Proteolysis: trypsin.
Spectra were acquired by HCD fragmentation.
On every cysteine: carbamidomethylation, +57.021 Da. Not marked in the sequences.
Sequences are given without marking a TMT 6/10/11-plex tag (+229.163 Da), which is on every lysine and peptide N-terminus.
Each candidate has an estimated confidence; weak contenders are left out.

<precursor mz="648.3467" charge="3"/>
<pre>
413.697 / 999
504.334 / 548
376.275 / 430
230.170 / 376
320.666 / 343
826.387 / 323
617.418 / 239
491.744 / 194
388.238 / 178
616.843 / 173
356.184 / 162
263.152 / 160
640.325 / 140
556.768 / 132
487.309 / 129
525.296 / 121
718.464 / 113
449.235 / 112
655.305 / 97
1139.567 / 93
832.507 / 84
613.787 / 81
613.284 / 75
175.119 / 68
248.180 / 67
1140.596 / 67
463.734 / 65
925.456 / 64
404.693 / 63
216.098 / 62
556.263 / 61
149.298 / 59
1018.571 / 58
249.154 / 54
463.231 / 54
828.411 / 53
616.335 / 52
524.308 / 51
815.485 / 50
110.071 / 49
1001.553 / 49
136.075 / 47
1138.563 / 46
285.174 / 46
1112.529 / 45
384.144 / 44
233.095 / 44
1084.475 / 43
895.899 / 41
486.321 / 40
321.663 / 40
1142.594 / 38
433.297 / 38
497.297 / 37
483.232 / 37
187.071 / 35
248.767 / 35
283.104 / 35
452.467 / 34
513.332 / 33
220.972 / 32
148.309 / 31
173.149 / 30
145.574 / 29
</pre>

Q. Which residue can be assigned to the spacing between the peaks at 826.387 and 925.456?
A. The difference is 99.069, which corresponds to valine (V), residue mass 99.068.

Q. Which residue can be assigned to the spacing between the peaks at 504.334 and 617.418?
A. For a gap of 113.084, the match is leucine or isoleucine (L/I), with residue mass 113.084.

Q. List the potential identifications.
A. SAHDADVGENTLQK
Match confidence: 0.99

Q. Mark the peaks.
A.
110.07 → imm(H)
187.07 → internal-DA
216.10 → internal-NT
230.17 → intact tag
263.15 → b3++
320.67 → b4++
356.18 → b5++
376.28 → y1+
388.24 → b2+
404.69 → b6-H2O++
413.70 → b6++
463.23 → b7++
486.32 → y2-H2O+
487.31 → y2-NH3+
491.74 → b8++
497.30 → a3+
504.33 → y2+
525.30 → b3+
556.26 → b9++
613.28 → b10++
613.79 → b10++ M+1
617.42 → y3+
640.33 → b4+
718.46 → y4+
815.49 → y5-NH3+
826.39 → b6+
832.51 → y5+
925.46 → b7+
1001.55 → y7-NH3+
1018.57 → y7+

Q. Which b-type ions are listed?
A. b2, b3, b4, b5, b6, b7, b8, b9 and b10.

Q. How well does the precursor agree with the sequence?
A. Referenced to the computed m/z of 648.3460, the error is +1.1 ppm.